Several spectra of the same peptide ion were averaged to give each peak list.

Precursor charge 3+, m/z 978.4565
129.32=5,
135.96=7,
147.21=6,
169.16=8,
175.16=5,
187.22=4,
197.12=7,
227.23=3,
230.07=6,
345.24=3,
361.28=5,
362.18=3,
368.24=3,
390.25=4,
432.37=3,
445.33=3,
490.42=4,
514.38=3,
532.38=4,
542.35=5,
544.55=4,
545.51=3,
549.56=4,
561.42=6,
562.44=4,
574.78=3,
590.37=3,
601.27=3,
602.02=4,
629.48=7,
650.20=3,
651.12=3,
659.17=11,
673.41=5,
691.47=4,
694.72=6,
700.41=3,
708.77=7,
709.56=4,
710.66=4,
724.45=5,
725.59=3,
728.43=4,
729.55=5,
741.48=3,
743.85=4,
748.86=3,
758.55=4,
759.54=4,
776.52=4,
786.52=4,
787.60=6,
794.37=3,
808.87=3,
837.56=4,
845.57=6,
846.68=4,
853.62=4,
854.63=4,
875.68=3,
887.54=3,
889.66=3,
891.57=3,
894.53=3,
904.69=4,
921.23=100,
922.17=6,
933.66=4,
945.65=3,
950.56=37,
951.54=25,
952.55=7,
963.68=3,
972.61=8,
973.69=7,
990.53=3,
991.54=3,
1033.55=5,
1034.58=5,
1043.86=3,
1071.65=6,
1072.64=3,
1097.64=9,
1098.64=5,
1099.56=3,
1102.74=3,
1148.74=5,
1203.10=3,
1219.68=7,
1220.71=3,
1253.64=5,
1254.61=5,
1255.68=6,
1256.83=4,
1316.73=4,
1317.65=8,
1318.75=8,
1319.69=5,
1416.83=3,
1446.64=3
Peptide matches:
1. VPPPHLSPFVDN[Deamidated]DAEGYM[Oxidation]PEYAETIK 0.99
Modified residues: deamidation on N12 and oxidation on M18; Chemical formula: C133H193N29O44S; Monoisotopic mass: 2932.3477 Da; Cleavages seen: 15 of 25; Residues the ladder does not order: V1-P2, P3-S7, P8-F9, D11-D13, P19-E20, T24-I25
Ion assignments:
147.21: y1
169.16: a2
197.12: b2
361.28: y3
490.42: y4
561.42: y5
659.17: y11^2
724.45: y6
728.43: b7
759.54: y13^2
837.56: b16^2
950.56: y8
951.54: y8 13C
972.61: b9
1071.65: b10
1072.64: b10 13C
1097.64: y9
1098.64: y9 13C
1317.65: y11
1318.75: y11 13C
1416.83: b13
1446.64: y12

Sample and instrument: Organism(s): Zea mays. How were the ions fragmented? By HCD. Fragments were measured at unit resolution, so match them within 0.5 m/z.